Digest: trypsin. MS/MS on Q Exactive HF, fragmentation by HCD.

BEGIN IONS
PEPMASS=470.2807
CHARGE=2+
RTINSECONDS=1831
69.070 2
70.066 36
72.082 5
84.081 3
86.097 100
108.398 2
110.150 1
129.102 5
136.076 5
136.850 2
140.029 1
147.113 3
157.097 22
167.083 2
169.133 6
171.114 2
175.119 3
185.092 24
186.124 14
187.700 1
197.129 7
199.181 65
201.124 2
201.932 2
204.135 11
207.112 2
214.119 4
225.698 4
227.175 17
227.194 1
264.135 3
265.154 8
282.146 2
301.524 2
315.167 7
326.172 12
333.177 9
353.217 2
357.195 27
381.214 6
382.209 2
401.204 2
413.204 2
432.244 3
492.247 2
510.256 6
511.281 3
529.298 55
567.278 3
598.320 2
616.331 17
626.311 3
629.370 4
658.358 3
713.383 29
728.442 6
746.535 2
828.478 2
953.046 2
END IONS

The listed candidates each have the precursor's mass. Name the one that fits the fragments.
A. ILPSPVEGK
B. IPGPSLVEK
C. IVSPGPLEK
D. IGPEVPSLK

A; ILPSPVEGK. Per candidate, the matched b and y ions number 10 for A, 1 for B, 1 for C and 2 for D.

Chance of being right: 0.99
Peak annotations:
70.066 → imm P
72.082 → imm V
84.081 → imm K-NH3
86.097 → imm L/I
129.102 → y1-H2O
147.113 → y1
157.097 → int PS-CO
167.083 → int PS-H2O
169.133 → int PV-CO
185.092 → int PS
186.124 → y2-H2O
197.129 → int PV
199.181 → a2
204.135 → y2
227.175 → b2
264.135 → int PSP-H2O
265.154 → y5++
282.146 → int PSP
315.167 → y3-H2O
326.172 → int PVE
333.177 → y3
357.195 → y7++
381.214 → int PSPV
413.204 → int SPVE
432.244 → y4
510.256 → int PSPVE
529.298 → y5
567.278 → int PSPVEG
598.320 → y6-H2O
616.331 → y6
713.383 → y7